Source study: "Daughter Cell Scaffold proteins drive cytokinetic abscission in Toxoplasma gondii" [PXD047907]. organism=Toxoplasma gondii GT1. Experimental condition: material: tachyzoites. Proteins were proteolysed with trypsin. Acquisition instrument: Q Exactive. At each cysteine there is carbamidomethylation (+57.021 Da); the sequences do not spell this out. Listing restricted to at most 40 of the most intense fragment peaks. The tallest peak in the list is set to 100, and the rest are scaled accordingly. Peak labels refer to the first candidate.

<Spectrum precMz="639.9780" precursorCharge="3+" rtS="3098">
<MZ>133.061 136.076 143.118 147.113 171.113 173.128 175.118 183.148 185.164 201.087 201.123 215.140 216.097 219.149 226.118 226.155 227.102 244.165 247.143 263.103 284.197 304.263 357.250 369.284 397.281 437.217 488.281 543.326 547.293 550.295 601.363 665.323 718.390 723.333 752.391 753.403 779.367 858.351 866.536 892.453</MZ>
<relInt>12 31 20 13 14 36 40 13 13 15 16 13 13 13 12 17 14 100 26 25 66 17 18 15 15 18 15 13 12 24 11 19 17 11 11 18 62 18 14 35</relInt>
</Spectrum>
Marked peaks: {"175.12": "y1", "437.22": "y3", "547.29": "b5", "550.30": "y4", "665.32": "y5", "779.37": "y6", "892.45": "y7"}
Putative IDs:
#1 KSMSIMNSFINDIFDR, probability 90%
Modified residues: none | Molecular formula: C83H132N22O26S2 | Calculated monoisotopic mass: 1916.9125 Da | Precursor error: -0.1 ppm | Matched intensity: 24% | Bond coverage: 7 of 15 | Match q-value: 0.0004 | Source protein: Histone H2B (TGGT1_209910, A0A125YMF4) | Position in protein: 54-69 | Organism: Toxoplasma gondii | Precursor neutral mass: 1916.912 Da